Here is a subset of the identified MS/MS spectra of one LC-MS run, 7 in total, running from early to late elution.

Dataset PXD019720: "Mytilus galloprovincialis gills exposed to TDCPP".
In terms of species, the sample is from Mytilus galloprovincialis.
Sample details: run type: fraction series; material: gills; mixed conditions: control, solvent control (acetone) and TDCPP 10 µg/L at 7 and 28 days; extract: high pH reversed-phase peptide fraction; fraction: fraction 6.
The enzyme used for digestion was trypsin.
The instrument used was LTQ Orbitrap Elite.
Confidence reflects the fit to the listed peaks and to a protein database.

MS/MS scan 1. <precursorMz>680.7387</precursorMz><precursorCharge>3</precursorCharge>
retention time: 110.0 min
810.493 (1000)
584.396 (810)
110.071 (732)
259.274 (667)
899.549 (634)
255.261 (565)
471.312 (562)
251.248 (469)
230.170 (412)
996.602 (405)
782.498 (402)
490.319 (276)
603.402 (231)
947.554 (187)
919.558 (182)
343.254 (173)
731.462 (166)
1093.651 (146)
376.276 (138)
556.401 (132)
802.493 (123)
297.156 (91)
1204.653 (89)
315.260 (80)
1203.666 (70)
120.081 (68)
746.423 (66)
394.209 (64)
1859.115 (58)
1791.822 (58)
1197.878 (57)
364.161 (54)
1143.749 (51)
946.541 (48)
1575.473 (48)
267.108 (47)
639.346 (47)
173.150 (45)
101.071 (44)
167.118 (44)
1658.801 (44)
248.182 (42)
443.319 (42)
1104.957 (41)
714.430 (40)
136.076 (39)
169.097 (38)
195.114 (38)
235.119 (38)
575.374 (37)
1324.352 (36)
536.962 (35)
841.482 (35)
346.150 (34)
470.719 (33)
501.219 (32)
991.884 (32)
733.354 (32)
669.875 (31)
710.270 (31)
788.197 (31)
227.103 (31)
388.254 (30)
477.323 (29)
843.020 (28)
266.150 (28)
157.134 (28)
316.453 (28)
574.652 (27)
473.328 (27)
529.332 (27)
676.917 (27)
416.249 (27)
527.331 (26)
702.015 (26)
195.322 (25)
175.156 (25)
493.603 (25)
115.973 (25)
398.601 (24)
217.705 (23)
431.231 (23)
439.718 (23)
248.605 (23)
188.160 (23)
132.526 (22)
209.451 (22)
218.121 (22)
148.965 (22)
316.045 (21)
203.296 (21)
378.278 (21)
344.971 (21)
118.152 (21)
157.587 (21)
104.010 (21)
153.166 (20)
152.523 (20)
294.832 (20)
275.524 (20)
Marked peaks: y1+ = 376.28 | y2+ = 490.32 | y3+ = 603.40 | y4+ = 731.46 | y5+ = 802.49 | y6+ = 899.55 | y7+ = 996.60 | y8+ = 1093.65 | b1+ = 343.25 | b2+ = 471.31 | b3+ = 584.40 | b5+ = 810.49 | b6+ = 947.55 | y4-NH3+ = 714.43 | a1+ = 315.26 | a2+ = 443.32 | a3+ = 556.40 | a5+ = 782.50 | a6+ = 919.56 | int(PP-CO) = 167.12 | int(PA) = 169.10 | int(PP) = 195.11 | int(PE) = 227.10 | int(HP) = 235.12 | int(PPA) = 266.15 | int(EH) = 267.11 | int(PAQ) = 297.16 | int(PEH-H2O) = 346.15 | int(PEH) = 364.16 | int(PPAQ) = 394.21 | imm. Q = 101.07 | imm. H = 110.07 | intact tag = 230.17
Sequence: (+229.16)-IQLPEHPPPAQINK(+229.16)
Confidence: secure, 99%
Next best: n/a
Mods: a TMT 6/10/11-plex tag on the N-terminus and a TMT 6/10/11-plex tag on K14
Elemental formula: C88[13C]8H156N22[15N]2O24
Mass error: +0.5 ppm
Organism: Mytilus galloprovincialis

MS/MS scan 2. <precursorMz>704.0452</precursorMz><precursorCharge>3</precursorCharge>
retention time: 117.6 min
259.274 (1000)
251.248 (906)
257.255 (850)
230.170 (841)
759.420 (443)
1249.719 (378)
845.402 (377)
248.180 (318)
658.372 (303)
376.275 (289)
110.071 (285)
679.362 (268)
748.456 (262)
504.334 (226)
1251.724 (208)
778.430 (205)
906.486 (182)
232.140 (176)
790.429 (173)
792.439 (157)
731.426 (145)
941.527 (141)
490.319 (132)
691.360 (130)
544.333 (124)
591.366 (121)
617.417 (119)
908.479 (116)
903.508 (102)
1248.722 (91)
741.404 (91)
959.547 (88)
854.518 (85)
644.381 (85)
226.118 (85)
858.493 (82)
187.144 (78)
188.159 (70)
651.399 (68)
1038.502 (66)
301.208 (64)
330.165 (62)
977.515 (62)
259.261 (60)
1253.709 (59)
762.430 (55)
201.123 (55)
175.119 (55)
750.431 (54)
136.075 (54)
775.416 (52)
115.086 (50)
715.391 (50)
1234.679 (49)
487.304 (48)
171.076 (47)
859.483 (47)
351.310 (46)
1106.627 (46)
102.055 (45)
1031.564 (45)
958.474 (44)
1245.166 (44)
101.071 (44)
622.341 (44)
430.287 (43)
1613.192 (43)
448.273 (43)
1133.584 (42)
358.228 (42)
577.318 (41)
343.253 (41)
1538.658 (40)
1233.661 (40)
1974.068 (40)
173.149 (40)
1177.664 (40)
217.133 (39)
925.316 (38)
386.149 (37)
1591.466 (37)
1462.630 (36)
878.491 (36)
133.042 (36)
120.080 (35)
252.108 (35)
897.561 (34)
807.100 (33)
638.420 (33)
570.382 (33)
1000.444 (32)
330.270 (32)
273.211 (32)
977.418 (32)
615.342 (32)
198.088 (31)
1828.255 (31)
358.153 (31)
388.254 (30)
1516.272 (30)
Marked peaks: y1+ = 376.28 | y2+ = 490.32 | y3+ = 591.37 | y5+ = 792.44 | y7+ = 1038.50 | b1+ = 343.25 | b2+ = 430.29 | b3+ = 487.30 | b4+ = 544.33 | b5+ = 658.37 | b6+ = 759.42 | b7+ = 858.49 | b8+ = 959.55 | y5-NH3+ = 775.42 | y8-H2O+ = 1133.58 | b6-H2O+ = 741.40 | b8-H2O+ = 941.53 | a6+ = 731.43 | intact tag = 230.17
Sequence: (+229.16)-ISGGNTVTIDMSNTNK(+229.16)
Confidence: secure, 99%
Next best: n/a
Mods: a TMT 6/10/11-plex tag on the N-terminus and a TMT 6/10/11-plex tag on K16
Elemental formula: C82[13C]8H154N22[15N]2O31S
Mass error: -0.2 ppm
Probably co-isolated: (+229.16)-AFENVIQK(+229.16) (2+, m/z 703.92): b2+ = 448.27 | y2+ = 504.33 | b3+ = 577.32 | y3+ = 617.42 | b4+ = 691.36 | b5+ = 790.43 | b6+ = 903.51

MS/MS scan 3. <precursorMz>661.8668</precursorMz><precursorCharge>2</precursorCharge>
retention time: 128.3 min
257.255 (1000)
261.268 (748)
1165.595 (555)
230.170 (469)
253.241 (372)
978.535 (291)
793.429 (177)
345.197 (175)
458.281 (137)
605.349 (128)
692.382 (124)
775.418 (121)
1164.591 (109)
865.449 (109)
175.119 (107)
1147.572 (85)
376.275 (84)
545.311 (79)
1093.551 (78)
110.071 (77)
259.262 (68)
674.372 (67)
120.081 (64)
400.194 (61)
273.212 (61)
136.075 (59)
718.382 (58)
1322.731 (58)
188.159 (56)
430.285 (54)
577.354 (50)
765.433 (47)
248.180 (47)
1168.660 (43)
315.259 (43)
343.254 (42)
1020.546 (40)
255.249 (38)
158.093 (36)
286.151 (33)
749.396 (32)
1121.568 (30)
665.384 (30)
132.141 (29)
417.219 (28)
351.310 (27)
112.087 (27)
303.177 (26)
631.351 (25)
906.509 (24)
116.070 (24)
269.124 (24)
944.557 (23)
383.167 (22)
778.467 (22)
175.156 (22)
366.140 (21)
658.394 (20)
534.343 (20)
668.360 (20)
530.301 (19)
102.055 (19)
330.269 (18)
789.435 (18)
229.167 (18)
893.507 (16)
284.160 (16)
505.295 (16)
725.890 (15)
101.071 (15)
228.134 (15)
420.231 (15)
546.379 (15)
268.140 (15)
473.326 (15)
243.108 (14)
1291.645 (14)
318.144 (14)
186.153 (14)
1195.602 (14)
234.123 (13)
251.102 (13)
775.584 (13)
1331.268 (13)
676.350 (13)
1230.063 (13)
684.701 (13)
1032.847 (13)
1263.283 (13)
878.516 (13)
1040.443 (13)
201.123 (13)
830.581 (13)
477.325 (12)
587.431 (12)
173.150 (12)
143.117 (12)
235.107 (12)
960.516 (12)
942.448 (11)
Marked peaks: y1+ = 175.12 | y2+ = 303.18 | y3+ = 417.22 | y4+ = 530.30 | y5+ = 631.35 | y6+ = 718.38 | y7+ = 865.45 | y8+ = 978.54 | b1+ = 345.20 | b2+ = 458.28 | b3+ = 605.35 | b4+ = 692.38 | b5+ = 793.43 | b6+ = 906.51 | b7+ = 1020.55 | y1-NH3+ = 158.09 | y2-NH3+ = 286.15 | y3-NH3+ = 400.19 | y8-H2O+ = 960.52 | b4-H2O+ = 674.37 | b5-H2O+ = 775.42 | a2+ = 430.29 | a3+ = 577.35 | a5+ = 765.43 | a6+ = 878.52 | prec+ = 1322.73 | imm. Q = 101.07 | imm. R-NH3 = 112.09 | imm. F = 120.08 | intact tag = 230.17
Sequence: (+229.16)-DLFSTLNQR
Confidence: secure, 99%
Next best: n/a
Mods: a TMT 6/10/11-plex tag on the N-terminus
Elemental formula: C55[13C]4H96N15[15N]O18
Mass error: -0.2 ppm
Organism: Mytilus galloprovincialis

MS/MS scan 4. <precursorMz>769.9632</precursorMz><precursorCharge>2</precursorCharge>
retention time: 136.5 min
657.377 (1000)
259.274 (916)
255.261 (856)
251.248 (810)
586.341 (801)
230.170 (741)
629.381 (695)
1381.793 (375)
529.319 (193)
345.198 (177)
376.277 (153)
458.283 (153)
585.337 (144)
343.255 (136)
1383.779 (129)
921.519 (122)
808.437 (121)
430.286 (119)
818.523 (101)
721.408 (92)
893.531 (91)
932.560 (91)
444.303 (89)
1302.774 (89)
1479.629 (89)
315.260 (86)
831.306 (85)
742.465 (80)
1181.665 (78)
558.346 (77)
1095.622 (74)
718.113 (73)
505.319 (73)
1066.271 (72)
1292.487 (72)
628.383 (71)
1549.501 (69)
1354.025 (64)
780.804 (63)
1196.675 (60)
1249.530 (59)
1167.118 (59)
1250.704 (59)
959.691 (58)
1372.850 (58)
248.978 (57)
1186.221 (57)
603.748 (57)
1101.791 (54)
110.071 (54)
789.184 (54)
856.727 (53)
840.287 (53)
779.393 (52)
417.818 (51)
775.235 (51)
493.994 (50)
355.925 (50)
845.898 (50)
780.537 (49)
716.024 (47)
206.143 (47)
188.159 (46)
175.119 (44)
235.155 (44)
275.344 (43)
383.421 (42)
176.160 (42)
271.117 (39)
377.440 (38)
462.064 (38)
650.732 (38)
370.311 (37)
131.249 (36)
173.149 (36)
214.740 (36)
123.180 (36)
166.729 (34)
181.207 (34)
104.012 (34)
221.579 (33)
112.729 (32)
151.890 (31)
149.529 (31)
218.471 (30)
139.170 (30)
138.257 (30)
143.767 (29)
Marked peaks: y1+ = 376.28 | y5+ = 818.52 | y6+ = 932.56 | y7+ = 1095.62 | y8+ = 1196.68 | b1+ = 343.26 | b2+ = 444.30 | b4+ = 721.41 | b6+ = 921.52 | a1+ = 315.26 | a6+ = 893.53 | intact tag = 230.17
Sequence: (+229.16)-ITYNLSEIK(+229.16)
Confidence: probable, 85%
Next best: n/a
Mods: a TMT 6/10/11-plex tag on the N-terminus and a TMT 6/10/11-plex tag on K9
Elemental formula: C65[13C]8H121N13[15N]2O20
Mass error: -0.2 ppm
Organism: Mytilus galloprovincialis

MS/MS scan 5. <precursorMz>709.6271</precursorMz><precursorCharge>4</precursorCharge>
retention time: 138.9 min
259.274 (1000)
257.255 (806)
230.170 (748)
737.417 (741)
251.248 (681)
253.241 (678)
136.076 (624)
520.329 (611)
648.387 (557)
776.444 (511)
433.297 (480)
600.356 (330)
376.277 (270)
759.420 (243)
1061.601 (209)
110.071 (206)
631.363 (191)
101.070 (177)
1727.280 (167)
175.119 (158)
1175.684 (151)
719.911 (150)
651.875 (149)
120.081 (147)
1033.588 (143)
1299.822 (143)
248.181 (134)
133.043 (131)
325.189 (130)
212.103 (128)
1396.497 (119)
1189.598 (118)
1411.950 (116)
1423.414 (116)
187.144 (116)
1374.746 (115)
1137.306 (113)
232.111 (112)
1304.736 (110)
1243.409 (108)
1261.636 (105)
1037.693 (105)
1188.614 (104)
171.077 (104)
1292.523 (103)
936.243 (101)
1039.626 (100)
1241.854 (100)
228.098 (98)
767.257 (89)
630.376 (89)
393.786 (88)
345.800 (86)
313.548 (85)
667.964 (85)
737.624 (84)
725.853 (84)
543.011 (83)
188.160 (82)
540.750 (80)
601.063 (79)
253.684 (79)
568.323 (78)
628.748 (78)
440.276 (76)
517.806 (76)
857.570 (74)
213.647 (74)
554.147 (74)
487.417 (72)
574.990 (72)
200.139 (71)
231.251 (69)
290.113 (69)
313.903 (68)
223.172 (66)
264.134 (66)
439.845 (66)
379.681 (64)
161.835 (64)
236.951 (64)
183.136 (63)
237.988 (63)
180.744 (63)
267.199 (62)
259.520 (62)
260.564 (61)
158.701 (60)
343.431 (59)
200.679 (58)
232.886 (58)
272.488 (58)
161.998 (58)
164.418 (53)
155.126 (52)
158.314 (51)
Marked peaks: y1+ = 376.28 | y2+ = 433.30 | y3+ = 520.33 | y4+ = 648.39 | y5+ = 776.44 | b3+ = 600.36 | b4+ = 737.42 | b7+ = 1061.60 | b9++ = 651.88 | y4-H2O+ = 630.38 | y4-NH3+ = 631.36 | y5-NH3+ = 759.42 | int(PNI) = 325.19 | imm. Q = 101.07 | imm. H = 110.07 | imm. C(cam) = 133.04 | imm. Y = 136.08 | intact tag = 230.17
Sequence: (+229.16)-ELQHPNIIQYYGC(+57.02)TLQQSGK(+229.16)
Confidence: probable, 90%
Next best: n/a
Mods: a TMT 6/10/11-plex tag on the N-terminus, carbamidomethylation on C13 and a TMT 6/10/11-plex tag on K20
Elemental formula: C120[13C]8H201N31[15N]2O37S
Mass error: +0.1 ppm
Organism: Mytilus galloprovincialis

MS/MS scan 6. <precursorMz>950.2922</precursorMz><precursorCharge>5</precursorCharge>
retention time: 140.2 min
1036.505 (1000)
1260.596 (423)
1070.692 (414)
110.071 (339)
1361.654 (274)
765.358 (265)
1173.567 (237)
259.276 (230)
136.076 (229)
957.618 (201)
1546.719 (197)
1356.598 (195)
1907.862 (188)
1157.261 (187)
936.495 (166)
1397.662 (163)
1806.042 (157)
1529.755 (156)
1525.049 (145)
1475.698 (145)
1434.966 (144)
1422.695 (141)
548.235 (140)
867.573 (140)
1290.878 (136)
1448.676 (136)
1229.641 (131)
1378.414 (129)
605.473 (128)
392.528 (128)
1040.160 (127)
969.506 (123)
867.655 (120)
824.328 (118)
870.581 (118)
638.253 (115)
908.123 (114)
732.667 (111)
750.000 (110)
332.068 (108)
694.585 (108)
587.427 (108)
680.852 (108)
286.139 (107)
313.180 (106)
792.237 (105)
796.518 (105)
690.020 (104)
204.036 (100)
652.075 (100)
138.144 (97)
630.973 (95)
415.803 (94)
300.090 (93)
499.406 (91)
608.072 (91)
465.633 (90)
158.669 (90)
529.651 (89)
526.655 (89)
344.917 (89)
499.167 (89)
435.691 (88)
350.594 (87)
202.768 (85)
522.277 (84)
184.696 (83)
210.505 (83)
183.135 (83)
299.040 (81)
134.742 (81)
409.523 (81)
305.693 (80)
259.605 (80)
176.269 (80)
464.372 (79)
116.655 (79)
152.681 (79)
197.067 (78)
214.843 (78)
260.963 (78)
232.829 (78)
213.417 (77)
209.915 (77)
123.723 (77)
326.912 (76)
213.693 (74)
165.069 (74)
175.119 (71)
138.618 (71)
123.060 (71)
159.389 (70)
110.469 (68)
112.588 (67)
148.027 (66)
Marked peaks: y1+ = 175.12 | y7+ = 765.36 | y10+ = 1036.51 | y11+ = 1173.57 | y12+ = 1260.60 | y13+ = 1361.65 | y14+ = 1448.68 | b1+ = 587.43 | b4+ = 870.58 | b5+ = 957.62 | b6+ = 1070.69 | y28-NH3++ = 1475.70 | int(PST) = 286.14 | int(PSEYA) = 548.24 | imm. H = 110.07 | imm. Y = 136.08
Sequence: (+229.16)-K(+229.16)PVSSIPSEYAYASVIRPSEEPIENPSTSHSALGVSMSER
Confidence: probable, 90%
Next best: n/a
Mods: a TMT 6/10/11-plex tag on the N-terminus and a TMT 6/10/11-plex tag on K1
Elemental formula: C201[13C]8H334N52[15N]2O69S
Mass error: +0.6 ppm
Organism: Mytilus galloprovincialis

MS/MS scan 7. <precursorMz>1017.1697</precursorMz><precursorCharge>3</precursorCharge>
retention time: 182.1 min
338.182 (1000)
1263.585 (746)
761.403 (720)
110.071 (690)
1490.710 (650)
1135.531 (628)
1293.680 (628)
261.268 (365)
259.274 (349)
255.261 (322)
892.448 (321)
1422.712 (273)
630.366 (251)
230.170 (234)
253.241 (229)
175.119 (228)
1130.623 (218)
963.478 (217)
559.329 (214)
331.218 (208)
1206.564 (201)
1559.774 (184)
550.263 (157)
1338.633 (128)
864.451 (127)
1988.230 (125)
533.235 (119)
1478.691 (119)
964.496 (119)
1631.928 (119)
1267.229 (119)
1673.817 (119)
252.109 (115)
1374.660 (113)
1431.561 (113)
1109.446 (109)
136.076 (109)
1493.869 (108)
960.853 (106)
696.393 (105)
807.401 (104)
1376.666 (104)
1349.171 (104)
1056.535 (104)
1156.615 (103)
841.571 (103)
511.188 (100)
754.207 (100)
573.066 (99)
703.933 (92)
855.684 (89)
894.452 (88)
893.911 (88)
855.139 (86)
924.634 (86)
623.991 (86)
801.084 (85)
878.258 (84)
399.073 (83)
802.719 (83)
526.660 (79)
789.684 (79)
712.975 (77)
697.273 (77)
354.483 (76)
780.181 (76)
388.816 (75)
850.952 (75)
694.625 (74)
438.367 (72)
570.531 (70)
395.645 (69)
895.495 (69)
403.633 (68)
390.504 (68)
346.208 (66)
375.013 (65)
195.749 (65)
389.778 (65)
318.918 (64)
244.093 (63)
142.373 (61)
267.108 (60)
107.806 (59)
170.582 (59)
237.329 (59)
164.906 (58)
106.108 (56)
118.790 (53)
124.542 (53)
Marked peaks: y1+ = 175.12 | y2+ = 338.18 | y4+ = 550.26 | y7+ = 807.40 | y10+ = 1130.62 | y11+ = 1293.68 | y12+ = 1422.71 | y13+ = 1559.77 | y14+ = 1673.82 | b1+ = 331.22 | b3+ = 559.33 | b4+ = 630.37 | b5+ = 761.40 | b6+ = 892.45 | b7+ = 963.48 | b9+ = 1135.53 | b10+ = 1206.56 | b11+ = 1263.59 | b12+ = 1376.67 | b13+ = 1490.71 | y4-NH3+ = 533.24 | a6+ = 864.45 | int(AGD) = 244.09 | int(NH) = 252.11 | int(HE) = 267.11 | imm. H = 110.07 | imm. Y = 136.08 | intact tag = 230.17
Sequence: (+229.16)-TVEAMMAGDAGLNHEYLPISGLPDYR
Confidence: secure, 99%
Next best: n/a
Mods: a TMT 6/10/11-plex tag on the N-terminus
Elemental formula: C131[13C]4H210N33[15N]O42S2
Mass error: -0.5 ppm
Organism: Mytilus galloprovincialis